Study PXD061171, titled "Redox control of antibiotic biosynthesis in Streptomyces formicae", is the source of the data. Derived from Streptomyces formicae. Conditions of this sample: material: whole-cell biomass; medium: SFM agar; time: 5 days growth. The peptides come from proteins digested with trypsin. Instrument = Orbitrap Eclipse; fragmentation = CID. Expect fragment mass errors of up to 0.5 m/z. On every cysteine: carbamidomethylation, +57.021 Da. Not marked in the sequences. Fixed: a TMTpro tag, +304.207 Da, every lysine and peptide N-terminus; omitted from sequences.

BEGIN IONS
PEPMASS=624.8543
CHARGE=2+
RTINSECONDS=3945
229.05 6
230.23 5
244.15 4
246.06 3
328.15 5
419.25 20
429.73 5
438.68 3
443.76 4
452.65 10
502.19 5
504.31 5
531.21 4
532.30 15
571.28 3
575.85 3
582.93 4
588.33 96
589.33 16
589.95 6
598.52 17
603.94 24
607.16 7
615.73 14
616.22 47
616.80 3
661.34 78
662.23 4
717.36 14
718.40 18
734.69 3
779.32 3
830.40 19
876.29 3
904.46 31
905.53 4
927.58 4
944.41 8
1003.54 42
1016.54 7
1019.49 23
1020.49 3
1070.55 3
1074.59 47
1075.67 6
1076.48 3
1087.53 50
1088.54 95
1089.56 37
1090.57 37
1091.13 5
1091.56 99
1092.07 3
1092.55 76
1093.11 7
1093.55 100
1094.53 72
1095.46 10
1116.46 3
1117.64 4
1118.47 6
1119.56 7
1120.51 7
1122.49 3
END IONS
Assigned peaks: {"229.05": "y2-NH3", "246.06": "y2", "328.15": "y3-NH3", "419.25": "b1", "504.31": "a2", "531.21": "y4", "532.30": "b2", "571.28": "y5-NH3", "588.33": "y5", "589.33": "y5 iso1", "616.22": "parent-H2O++", "661.34": "b3", "662.23": "b3 iso1", "717.36": "y6", "718.40": "b4", "830.40": "y7", "904.46": "b5", "905.53": "b5 iso1", "1003.54": "b6", "1074.59": "b7", "1075.67": "b7 iso1"}
Matches:
1. NIEGWVAR	0.99
PTMs: only the fixed ones
Elemental formula: C50[13C]7H90N14[15N]2O15
Precursor error: -0.5 ppm
Source protein: Bifunctional protein GlmU (glmU, A0ABY3WSI0)
Protein positions: 453-460
Observed mass: 1247.694 Da
Residues the ladder does not order: none